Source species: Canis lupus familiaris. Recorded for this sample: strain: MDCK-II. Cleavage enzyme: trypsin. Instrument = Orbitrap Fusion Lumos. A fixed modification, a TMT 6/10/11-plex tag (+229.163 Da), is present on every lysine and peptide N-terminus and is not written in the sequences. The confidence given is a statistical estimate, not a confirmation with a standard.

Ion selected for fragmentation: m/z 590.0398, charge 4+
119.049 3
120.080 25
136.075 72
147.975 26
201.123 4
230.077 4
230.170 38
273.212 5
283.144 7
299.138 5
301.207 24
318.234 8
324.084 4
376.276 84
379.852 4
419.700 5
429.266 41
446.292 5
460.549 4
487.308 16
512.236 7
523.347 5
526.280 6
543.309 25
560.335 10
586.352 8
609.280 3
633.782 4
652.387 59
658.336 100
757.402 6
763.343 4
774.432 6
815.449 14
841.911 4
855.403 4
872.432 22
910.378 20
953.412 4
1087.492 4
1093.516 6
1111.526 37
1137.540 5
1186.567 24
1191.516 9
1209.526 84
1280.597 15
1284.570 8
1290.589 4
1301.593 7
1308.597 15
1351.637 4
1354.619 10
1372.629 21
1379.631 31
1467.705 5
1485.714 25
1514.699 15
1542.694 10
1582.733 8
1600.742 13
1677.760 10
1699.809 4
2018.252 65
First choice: AQNDVDIADVAYYFEK, carrying a calcium ion in place of two protons (+37.947 Da) at an undetermined site, probability 90%
Neutral mass: 2356.130 Da
Peaks accounted for:
y1	376.276
y3	652.387
y4	815.449
y8	1301.593
y9	1372.629
y10	1485.714
y11	1600.742
y12	1699.809
b1	301.207
b2	429.266
b3	543.309
b4	658.336
b5	757.402
b6	872.432
b9	1209.526
b10	1308.597
b11	1379.631
b12	1542.694
y2-H2O	487.308
y8-NH3	1284.570
y9-H2O	1354.619
y10-H2O	1467.705
y11-H2O	1582.733
b3-NH3	526.280
b6-NH3	855.403
b9-H2O	1191.516
b10-H2O	1290.589
a1	273.212
a10	1280.597
a11	1351.637
a12	1514.699
internal-ND	230.077
internal-AD(+37.95)V	324.084
immonium F	120.080
immonium Y	136.075
whole tag	230.170